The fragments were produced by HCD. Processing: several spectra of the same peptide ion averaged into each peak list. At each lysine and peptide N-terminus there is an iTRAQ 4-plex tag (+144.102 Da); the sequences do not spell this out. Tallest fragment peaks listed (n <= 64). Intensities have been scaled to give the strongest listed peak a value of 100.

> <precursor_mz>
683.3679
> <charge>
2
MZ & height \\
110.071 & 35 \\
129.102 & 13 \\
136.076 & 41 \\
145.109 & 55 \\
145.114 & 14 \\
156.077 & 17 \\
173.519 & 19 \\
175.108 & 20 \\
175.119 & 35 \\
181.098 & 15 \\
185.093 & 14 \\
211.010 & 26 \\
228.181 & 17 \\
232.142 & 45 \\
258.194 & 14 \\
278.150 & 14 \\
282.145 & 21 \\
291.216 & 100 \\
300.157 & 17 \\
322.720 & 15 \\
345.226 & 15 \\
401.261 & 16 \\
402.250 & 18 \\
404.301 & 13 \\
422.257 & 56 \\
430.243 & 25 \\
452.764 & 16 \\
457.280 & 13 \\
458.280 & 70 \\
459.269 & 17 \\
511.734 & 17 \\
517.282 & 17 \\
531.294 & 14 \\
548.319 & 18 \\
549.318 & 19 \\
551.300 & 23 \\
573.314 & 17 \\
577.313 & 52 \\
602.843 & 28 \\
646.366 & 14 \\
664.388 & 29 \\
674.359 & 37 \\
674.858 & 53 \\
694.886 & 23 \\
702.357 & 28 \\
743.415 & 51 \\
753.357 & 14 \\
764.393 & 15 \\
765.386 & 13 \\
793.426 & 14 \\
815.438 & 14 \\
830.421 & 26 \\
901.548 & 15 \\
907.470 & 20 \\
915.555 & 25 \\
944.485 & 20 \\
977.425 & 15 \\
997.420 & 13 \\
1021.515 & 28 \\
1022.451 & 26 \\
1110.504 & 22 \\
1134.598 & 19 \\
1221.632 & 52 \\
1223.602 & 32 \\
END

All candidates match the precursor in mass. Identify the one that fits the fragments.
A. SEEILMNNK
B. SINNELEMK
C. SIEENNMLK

It's B: SINNELEMK. Matched ions (b and y): 3 for A, 15 for B and 6 for C.

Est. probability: 99%
Explained peaks: {"tag ion": 145.109, "b1": 232.142, "y1": 291.216, "b2": 345.226, "y2": 422.257, "b3": 459.269, "y3": 551.300, "b4": 573.314, "y4-18": 646.366, "y4": 664.388, "prec-18^2+": 674.359, "prec-17^2+": 674.858, "b5": 702.357, "y5": 793.426, "b6": 815.438, "y6": 907.470, "b7": 944.485, "y7": 1021.515, "y8": 1134.598}